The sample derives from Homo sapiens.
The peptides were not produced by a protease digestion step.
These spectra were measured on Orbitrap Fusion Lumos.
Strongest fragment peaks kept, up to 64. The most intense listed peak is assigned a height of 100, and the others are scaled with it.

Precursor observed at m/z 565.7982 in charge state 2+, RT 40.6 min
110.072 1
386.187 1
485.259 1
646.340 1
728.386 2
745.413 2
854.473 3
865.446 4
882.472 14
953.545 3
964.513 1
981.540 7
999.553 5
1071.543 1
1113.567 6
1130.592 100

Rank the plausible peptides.
RRGDFIHVM [99%]

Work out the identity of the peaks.
386.187 → y3
646.340 → y5
485.259 → b4
745.413 → b6
882.472 → b7
981.540 → b8
728.386 → b6-17
865.446 → b7-17
964.513 → b8-17
854.473 → a7
953.545 → a8
1130.592 → precursor
110.072 → imm(H)

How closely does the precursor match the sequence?
Taking 565.7980 as the calculated m/z, the error equals +0.3 ppm.

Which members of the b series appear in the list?
b4, b6, b7 and b8.